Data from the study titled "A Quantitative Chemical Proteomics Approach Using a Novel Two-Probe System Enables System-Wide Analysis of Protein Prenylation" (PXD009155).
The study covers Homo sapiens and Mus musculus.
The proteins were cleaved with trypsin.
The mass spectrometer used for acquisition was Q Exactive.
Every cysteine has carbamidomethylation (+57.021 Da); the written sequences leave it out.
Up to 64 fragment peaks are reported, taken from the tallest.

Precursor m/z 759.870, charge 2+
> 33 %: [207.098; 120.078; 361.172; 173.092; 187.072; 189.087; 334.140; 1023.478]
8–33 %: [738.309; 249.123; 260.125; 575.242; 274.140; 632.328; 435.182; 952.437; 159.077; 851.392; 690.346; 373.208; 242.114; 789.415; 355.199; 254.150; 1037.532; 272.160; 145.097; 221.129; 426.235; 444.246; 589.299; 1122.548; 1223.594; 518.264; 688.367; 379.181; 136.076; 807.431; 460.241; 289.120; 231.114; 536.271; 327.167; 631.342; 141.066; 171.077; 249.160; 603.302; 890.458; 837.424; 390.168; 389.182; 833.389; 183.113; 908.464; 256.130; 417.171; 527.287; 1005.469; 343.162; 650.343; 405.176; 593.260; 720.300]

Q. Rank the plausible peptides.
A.
- GEFTGTYITAVTATS: 99%

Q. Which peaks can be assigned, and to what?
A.
- y_2+, 207.10
- y_4+, 379.18
- y_7+, 650.34
- b_2+, 187.07
- b_3+, 334.14
- b_4+, 435.18
- b_6+, 593.26
- y_2-H2O+, 189.09
- y_3-H2O+, 260.13
- y_4-H2O+, 361.17
- y_5-H2O+, 460.24
- y_7-H2O+, 632.33
- y_9-H2O+, 908.46
- b_4-H2O+, 417.17
- b_6-H2O+, 575.24
- b_7-H2O+, 738.31
- b_8-H2O+, 851.39
- b_9-H2O+, 952.44
- b_10-H2O+, 1023.48
- b_11-H2O+, 1122.55
- b_12-H2O+, 1223.59
- a_2+, 159.08
- TA-CO internal, 145.10
- TA internal, 173.09
- FT-CO internal, 221.13
- FT-H2O internal, 231.11
- FT internal, 249.12
- TAV-H2O internal, 254.15
- TAT-H2O internal, 256.13
- TAV internal, 272.16
- TAT internal, 274.14
- TAVT internal, 373.21
- imm(F), 120.08
- imm(Y), 136.08

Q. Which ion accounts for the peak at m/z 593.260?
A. The ion observed at m/z 593.260 is b_6+. It represents the first 6 residues (GEFTGT), charge 1+.

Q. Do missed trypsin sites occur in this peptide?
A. None.